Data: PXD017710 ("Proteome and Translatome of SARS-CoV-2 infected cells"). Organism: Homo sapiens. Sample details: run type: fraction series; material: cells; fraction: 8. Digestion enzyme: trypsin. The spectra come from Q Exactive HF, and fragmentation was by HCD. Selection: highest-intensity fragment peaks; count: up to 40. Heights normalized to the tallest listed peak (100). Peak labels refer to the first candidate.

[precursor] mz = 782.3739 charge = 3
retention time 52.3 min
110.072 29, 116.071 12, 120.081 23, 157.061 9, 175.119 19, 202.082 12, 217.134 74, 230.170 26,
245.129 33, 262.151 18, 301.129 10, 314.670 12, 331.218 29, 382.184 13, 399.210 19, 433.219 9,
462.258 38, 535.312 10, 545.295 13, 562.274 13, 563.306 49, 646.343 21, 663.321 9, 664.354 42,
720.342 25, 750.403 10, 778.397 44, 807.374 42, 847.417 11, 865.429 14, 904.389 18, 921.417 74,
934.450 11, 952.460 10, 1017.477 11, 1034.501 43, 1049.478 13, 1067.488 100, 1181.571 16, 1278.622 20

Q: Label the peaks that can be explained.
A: y1 = 175.119, y2 = 262.151, y3 = 399.210, y4 = 562.274, y5 = 663.321, y6 = 720.342, y7 = 807.374, y8 = 921.417, y9 = 1034.501, y10 = 1181.571, y11 = 1278.622, b1 = 331.218, b2 = 462.258, b3 = 563.306, b4 = 664.354, b5 = 778.397, b6 = 865.429, b7 = 952.460, b8 = 1067.488, y3-NH3 = 382.184, y8-NH3 = 904.389, y9-NH3 = 1017.477, b3-H2O = 545.295, b4-H2O = 646.343, b6-H2O = 847.417, b7-H2O = 934.450, b8-H2O = 1049.478, a3 = 535.312, a5 = 750.403, int(NS) = 202.082, int(PF-CO) = 217.134, int(PF) = 245.129, int(YH) = 301.129, Imm-H = 110.072, Imm-F = 120.081, whole tag = 230.170

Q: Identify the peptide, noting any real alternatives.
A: (+229.16)-TMTTNSSDPFLNSGTYHSR
Probability: 99%
Not ruled out: n/a